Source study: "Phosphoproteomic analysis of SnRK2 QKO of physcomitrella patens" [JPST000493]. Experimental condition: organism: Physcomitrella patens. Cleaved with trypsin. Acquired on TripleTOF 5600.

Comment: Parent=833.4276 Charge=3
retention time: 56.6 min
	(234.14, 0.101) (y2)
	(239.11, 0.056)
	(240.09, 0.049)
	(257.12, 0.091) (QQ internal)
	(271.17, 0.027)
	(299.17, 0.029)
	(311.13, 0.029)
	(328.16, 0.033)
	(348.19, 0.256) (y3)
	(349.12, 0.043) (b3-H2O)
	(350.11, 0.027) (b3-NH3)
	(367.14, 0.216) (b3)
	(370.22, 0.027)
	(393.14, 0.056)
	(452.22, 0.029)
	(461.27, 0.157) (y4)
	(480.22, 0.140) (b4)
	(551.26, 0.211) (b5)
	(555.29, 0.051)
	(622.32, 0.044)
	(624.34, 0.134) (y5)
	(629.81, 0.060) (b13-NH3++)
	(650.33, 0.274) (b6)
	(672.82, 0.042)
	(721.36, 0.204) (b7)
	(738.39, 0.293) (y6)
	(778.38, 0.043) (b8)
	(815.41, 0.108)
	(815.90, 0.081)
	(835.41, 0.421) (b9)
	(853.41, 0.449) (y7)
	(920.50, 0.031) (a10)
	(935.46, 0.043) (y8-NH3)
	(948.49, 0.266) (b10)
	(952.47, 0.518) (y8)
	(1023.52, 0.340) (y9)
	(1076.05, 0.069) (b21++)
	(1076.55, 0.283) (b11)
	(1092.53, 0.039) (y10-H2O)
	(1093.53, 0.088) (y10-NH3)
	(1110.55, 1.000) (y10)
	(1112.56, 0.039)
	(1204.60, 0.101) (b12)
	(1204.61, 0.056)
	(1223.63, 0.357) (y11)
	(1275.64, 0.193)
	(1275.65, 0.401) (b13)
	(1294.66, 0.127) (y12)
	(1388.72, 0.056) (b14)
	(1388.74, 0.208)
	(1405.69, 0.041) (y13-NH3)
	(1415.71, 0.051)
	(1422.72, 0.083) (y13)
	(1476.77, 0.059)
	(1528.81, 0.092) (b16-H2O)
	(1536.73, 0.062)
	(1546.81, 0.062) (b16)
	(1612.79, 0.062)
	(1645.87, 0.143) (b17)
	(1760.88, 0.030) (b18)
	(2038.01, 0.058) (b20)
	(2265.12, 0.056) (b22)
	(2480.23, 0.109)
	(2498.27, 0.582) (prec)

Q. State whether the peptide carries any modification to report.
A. Modifications to report: none.

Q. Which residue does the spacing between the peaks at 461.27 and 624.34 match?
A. The spacing of 163.07 matches tyrosine (Y), whose residue mass is 163.06.

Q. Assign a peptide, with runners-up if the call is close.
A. {"DNHIAVAGGIQQAISAVDNYLNSK": "confident"}

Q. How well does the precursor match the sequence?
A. Expected m/z 833.4260; deviation +1.9 ppm.

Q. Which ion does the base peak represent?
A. For m/z 1110.55, the assignment is y10: the last 10 residues (SAVDNYLNSK), charge 1+.

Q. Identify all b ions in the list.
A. b3, b4, b5, b6, b7, b8, b9, b10, b11, b12, b13, b14, b16, b17, b18, b20, b21 and b22.

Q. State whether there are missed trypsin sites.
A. None were missed.